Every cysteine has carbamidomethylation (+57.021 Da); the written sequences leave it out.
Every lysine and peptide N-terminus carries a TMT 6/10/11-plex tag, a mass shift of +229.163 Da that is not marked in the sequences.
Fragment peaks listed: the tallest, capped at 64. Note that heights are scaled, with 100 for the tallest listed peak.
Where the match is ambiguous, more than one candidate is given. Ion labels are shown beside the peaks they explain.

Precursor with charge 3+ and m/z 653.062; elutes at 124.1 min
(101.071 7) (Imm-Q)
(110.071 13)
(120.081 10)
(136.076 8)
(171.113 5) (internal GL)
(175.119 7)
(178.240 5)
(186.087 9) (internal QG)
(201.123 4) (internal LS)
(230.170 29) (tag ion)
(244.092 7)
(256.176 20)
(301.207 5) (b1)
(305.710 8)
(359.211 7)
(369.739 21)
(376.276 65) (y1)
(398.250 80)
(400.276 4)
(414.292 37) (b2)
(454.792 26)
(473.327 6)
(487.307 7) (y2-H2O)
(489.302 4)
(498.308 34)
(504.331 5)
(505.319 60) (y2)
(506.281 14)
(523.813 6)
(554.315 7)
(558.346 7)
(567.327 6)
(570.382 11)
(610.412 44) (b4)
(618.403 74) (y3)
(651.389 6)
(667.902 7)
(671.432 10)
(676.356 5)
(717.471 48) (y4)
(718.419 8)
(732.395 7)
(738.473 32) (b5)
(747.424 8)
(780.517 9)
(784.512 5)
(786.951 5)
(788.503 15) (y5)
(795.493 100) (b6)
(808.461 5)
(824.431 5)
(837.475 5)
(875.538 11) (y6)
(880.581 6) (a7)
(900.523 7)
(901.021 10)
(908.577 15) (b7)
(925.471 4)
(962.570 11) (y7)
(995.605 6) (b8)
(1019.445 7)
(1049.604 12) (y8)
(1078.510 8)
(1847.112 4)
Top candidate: ALPVQGLSSSAVLEK
Assignment confidence: firm, 99%
Modifications: only the fixed ones
Explained intensity: 57%
Backbone bonds with an ion: 13 of 14
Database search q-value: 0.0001
From protein: sphinganine-1-phosphate aldolase (SGPL1, A0ABI7XME8)
Residues: 218-232
Taxon: Felis catus
Precursor neutral mass: 1956.164 Da
Residues whose order the peaks leave open: P3-V4

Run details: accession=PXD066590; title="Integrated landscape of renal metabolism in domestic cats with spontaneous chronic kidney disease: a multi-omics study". Sample species: Felis catus. For digestion, trypsin was used. Analysis was carried out on Orbitrap Fusion Lumos.